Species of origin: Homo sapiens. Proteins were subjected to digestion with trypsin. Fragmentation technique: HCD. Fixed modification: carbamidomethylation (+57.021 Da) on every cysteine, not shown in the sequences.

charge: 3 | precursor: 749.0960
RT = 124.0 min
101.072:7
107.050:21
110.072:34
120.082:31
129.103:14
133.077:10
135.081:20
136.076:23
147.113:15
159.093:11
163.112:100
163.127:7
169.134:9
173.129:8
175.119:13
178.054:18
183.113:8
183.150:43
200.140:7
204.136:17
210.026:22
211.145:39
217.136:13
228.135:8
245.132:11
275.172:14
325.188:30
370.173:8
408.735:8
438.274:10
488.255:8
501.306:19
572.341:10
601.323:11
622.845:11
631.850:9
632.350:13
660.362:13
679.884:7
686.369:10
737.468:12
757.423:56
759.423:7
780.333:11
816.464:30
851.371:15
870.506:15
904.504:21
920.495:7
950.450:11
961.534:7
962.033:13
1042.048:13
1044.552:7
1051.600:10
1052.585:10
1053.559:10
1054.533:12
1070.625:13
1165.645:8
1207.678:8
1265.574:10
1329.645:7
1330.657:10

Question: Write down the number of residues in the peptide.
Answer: A total of 21 residues.

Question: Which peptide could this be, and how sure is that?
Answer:
  IPLNPYLNLHSLLPASNLAGK	0.99

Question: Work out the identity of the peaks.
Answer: 147.113 is y1; 204.136 is y2; 275.172 is y3; 660.362 is y7; 757.423 is y8; 870.506 is y9; 1070.625 is y11; 1207.678 is y12; 904.504 is y17^2+; 961.534 is y18^2+; 211.145 is b2; 438.274 is b4; 631.850 is b11^2+; 129.103 is y1-H2O; 622.845 is b11-H2O^2+; 679.884 is b12-NH3^2+; 183.150 is a2; 325.188 is int(PLN); 370.173 is int(PASN); 488.255 is int(LNPY); 110.072 is H immonium; 136.076 is Y immonium; 632.350 is b11^2+ iso1; 962.033 is y18^2+ iso1

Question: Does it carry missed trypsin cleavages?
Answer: There are none.

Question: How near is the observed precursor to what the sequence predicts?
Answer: Calculation gives m/z 749.0950, hence an error of +1.4 ppm.

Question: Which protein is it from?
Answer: Isoform 2 of Ribonucleoprotein PTB-binding 1 (RAVER1, Q8IY67-2), residues 504 to 524.

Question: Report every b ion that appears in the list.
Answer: b2, b4 and b11.